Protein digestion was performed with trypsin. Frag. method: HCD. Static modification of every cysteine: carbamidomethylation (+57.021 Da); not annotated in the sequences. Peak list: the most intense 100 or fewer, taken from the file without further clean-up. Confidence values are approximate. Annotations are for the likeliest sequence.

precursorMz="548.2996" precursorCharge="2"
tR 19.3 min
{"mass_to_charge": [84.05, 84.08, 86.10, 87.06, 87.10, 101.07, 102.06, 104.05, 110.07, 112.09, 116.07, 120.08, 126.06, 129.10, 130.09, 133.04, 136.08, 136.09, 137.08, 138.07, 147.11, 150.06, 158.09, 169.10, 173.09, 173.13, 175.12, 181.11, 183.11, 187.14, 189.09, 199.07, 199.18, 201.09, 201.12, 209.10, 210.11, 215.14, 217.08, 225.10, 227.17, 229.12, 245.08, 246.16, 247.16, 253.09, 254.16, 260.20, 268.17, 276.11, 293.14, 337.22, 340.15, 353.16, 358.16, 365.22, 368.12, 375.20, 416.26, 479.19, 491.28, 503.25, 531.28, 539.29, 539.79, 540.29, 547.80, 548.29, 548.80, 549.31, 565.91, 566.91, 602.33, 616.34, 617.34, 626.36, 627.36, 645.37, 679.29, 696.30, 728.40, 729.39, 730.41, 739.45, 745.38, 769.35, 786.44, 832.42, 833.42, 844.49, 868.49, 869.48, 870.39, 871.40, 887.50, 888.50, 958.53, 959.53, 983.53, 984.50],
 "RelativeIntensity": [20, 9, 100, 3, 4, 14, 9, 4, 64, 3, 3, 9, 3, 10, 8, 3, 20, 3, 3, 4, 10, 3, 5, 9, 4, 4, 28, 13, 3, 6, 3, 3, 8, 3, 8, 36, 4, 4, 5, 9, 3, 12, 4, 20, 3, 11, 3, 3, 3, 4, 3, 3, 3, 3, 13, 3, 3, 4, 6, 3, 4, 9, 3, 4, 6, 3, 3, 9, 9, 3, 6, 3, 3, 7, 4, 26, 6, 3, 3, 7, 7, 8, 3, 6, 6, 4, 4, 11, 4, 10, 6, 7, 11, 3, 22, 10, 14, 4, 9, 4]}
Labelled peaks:
Q-NH3 immonium: 84.05
L/I immonium: 86.10
L/I immonium 13C: 87.10
Q immonium: 101.07
H immonium: 110.07
R-NH3 immonium: 112.09
y1-NH3: 158.09
int AT: 173.09
y1: 175.12
a2: 181.11
int LD-CO: 201.12
b2: 209.10
b2 13C: 210.11
int LD: 229.12
y3: 416.26
parent-H2O^2: 539.29
parent-NH3^2: 539.79
parent-NH3^2 13C: 540.29
y5-H2O: 626.36
y5-H2O 13C: 627.36
y8-H2O: 869.48
y8: 887.50
y8 13C: 888.50
y9: 958.53
y9 13C: 959.53
Match: HATAALDQLR
Estimated probability: 98%
Modifications: none; Elemental formula: C46H78N16O15; Precursor mass error: +1.3 ppm; Bonds covered: 4 of 9; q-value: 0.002; Measured neutral mass: 1094.585 Da; Residues the ladder does not order: T3-D7, Q8-L9